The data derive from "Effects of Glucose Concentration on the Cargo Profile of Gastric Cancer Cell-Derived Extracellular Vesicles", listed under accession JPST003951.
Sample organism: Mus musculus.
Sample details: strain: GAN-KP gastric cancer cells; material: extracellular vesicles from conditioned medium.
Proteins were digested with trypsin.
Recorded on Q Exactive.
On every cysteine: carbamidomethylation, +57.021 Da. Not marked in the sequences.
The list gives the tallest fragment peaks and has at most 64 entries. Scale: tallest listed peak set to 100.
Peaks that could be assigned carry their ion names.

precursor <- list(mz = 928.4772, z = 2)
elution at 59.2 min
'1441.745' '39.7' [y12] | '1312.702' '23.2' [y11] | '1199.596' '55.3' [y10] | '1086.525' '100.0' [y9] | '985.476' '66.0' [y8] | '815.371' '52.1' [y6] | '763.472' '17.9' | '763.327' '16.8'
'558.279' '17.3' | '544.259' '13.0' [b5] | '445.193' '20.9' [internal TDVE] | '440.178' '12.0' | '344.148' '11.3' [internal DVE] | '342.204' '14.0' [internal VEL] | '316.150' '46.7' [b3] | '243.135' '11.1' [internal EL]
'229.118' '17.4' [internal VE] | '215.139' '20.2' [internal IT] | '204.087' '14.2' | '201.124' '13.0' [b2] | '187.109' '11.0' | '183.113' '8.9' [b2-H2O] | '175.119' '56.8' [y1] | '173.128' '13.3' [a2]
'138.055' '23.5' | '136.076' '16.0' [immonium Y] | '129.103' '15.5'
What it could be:
1. VTDVELITGLSFYQDR, probability 0.99
Chemical formula: C83H130N20O28
Theoretical neutral mass: 1854.9363 Da
Explained intensity: 82%
Bonds covered: 9 of 15
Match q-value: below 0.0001
Measured neutral mass: 1854.940 Da
Stretches of unproven order: V1-T2, G9-L10, S11-D15